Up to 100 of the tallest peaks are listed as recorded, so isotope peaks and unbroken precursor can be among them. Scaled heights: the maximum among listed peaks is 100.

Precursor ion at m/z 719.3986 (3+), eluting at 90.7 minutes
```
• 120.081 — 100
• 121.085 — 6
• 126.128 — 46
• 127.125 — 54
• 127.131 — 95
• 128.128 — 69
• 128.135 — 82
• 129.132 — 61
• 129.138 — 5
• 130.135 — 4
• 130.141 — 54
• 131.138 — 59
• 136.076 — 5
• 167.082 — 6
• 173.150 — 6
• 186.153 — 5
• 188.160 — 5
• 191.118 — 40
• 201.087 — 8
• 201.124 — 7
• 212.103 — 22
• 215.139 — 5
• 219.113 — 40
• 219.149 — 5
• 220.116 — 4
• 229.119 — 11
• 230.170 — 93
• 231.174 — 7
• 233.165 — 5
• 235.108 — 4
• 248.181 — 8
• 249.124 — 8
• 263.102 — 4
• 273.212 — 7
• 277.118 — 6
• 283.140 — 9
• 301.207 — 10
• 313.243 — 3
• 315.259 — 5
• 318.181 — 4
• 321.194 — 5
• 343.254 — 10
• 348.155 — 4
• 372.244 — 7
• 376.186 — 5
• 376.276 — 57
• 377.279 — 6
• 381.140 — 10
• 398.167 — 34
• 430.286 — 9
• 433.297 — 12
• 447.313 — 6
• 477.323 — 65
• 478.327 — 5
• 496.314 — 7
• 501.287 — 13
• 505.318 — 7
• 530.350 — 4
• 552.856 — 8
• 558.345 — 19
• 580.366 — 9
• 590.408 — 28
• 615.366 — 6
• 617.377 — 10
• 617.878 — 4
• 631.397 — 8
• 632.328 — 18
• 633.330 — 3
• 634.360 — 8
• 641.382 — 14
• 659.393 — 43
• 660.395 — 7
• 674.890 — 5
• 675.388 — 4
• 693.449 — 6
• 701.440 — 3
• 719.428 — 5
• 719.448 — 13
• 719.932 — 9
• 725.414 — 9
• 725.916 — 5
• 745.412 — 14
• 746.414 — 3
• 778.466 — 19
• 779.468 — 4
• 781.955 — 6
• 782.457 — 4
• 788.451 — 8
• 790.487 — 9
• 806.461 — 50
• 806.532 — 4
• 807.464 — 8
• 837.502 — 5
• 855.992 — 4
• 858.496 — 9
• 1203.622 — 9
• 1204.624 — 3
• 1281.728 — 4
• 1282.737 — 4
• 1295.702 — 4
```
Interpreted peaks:
y1	376.276
y2	505.318
y3	634.360
y4++	496.314
y5++	552.856
y6++	617.377
y7++	674.890
y8++	725.414
y9++	781.955
b2	219.113
b3	318.181
a2	191.118
FVE internal	376.186
immonium F	120.081
cleaved tag	230.170
reporter	126.128
reporter	127.125
reporter	127.131
reporter	128.128
reporter	128.135
reporter	129.132
reporter	129.138
reporter	130.135
reporter	130.141
reporter	131.138
immonium F iso1	121.085
b2 iso1	220.116
cleaved tag iso1	231.174
y1 iso1	377.279
y6++ iso1	617.878
y7++ iso1	675.388
y8++ iso1	725.916
y9++ iso1	782.457
Likeliest peptide: AFVEFLTDEIK[TMT6plex]EEK[TMT6plex]
Probability correct: 99%
Mods: a TMT 6/10/11-plex tag on K11 and a TMT 6/10/11-plex tag on K14
Monoisotopic mass: 2155.1818 Da
Error: -3.6 ppm
Intensity explained: 58%
Bond coverage: 11 of 13
Protein match: Complement component 1 Q subcomponent-binding protein, mitochondrial (C1qbp, O35658)
Protein positions: 78-91
Species: Mus musculus
Neutral mass: 2155.174 Da

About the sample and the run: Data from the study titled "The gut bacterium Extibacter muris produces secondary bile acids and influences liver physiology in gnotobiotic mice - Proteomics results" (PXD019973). Sample organism: Mus musculus. Conditions of this sample: material: liver. The proteins had been digested by trypsin. Instrument: Q Exactive HF.